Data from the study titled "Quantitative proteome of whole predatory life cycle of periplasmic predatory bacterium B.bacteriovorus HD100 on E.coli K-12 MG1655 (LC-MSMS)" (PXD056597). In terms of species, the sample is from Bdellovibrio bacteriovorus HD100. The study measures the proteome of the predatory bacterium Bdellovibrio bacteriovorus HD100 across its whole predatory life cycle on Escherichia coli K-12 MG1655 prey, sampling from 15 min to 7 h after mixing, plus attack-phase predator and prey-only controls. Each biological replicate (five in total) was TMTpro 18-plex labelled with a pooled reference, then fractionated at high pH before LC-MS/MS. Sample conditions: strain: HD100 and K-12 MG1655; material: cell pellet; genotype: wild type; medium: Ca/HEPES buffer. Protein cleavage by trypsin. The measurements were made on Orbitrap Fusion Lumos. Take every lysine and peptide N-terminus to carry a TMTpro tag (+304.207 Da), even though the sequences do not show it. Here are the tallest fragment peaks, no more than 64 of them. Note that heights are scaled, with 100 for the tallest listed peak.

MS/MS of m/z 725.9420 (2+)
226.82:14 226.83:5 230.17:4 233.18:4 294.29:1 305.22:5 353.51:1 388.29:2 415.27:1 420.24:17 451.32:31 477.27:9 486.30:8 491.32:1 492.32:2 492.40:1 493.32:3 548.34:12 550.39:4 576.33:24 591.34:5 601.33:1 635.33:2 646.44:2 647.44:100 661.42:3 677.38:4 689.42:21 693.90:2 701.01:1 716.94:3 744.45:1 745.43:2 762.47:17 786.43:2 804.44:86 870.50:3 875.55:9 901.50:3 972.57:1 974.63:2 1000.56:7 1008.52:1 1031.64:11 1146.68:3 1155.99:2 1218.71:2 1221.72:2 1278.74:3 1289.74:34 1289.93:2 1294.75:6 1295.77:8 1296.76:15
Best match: DGVIDPVK
Assignment confidence: very high
Could also be: none in contention
PTMs: only the fixed ones | Formula: C53[13C]14H113N11[15N]4O19 | Share of listed intensity explained: 71% | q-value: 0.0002 | From protein: Chaperonin GroEL (groEL, Q6MRI1) | Protein positions: 490-497 | Species: Bdellovibrio bacteriovorus
Explained peaks:
* 647.44 = y3
* 804.44 = b5
* 451.32 = y1
* 576.33 = b3
* 689.42 = b4
* 762.47 = y4
* 420.24 = b1
* 548.34 = a3
* 1031.64 = y7
* 875.55 = y5
* 477.27 = b2
* 1000.56 = b7
* 305.22 = whole tag
* 550.39 = y2
* 716.94 = parent-18^2
* 661.42 = a4
* 901.50 = b6
* 786.43 = b5-18
* 974.63 = y6
* 972.57 = a7